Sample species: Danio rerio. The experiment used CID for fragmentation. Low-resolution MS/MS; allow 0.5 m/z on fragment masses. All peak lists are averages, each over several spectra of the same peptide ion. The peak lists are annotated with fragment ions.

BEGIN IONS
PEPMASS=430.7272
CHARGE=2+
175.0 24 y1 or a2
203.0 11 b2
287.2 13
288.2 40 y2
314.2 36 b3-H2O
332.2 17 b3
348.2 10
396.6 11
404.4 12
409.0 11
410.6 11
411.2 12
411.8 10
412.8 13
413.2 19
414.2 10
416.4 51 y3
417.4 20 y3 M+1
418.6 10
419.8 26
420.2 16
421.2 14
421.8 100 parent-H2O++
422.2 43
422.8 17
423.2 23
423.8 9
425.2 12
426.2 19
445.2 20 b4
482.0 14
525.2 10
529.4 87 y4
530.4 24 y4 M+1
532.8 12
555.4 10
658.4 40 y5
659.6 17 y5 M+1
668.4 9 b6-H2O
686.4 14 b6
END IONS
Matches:
1) DSELQLR (0.98)
Mods: none | Formula: C35H61N11O14 | Backbone bonds with an ion: 5 of 6 | Residues whose order the peaks leave open: D1-S2